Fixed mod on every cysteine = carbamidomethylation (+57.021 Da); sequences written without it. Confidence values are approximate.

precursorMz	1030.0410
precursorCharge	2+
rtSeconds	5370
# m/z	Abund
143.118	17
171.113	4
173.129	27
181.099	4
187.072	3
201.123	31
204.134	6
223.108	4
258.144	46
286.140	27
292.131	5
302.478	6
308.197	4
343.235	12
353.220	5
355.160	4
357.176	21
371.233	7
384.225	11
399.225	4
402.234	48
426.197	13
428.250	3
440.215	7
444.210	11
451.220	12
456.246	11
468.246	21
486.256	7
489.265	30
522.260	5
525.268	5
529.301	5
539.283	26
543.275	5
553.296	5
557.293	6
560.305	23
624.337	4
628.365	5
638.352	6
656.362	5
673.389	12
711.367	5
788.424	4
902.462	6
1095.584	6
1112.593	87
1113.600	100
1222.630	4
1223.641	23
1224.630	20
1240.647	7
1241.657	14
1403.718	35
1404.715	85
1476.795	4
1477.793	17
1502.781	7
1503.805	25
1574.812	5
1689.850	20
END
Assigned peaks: 204.134 = y2 +GK; 402.234 = y4 +PT; 489.265 = y5 +S; 560.305 = y6 +A; 673.389 = y7 +I; 788.424 = y8 +D; 902.462 = y9 +N; 1112.593 = y11 +PL; 1240.647 = y12 +Q; 1403.718 = y13 +Y; 1502.781 = y14 +V; 201.123 = b2 +SL; 258.144 = b3 +G; 371.233 = b4 +I; 486.256 = b5 +D; 557.293 = b6 +A; 656.362 = b7 +V; 384.225 = y4-H2O; 543.275 = y6-NH3; 1095.584 = y11-NH3; 1222.630 = y12-H2O; 1223.641 = y12-NH3; 353.220 = b4-H2O; 468.246 = b5-H2O; 539.283 = b6-H2O; 638.352 = b7-H2O; 173.129 = a2; 343.235 = a4; 529.301 = a6; 628.365 = a7; 143.118 = internal-LG-CO; 171.113 = internal-LG; 187.072 = internal-DA; 286.140 = internal-GID; 292.131 = internal-YQ; 357.176 = internal-GIDA; 399.225 = internal-LGID; 440.215 = internal-PLND; 456.246 = internal-LNDI; 553.296 = internal-PLNDI; 624.337 = internal-PLNDIA; 1113.600 = y11 isotope
Sequences that fit:
#1 SLGIDAVYQPLNDIASPTGK | 0.99
Modified residues: none
Theoretical neutral mass: 2058.0633 Da
Precursor mass error: +2.0 ppm
Bond coverage: 15 of 19
Neutral mass: 2058.067 Da

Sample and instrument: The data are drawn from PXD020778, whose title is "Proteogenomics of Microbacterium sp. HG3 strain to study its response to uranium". The sample derives from Microbacterium sp. Conditions of this sample: strain: HG3. Proteins were cut into peptides with trypsin. Instrument of acquisition: Q Exactive HF.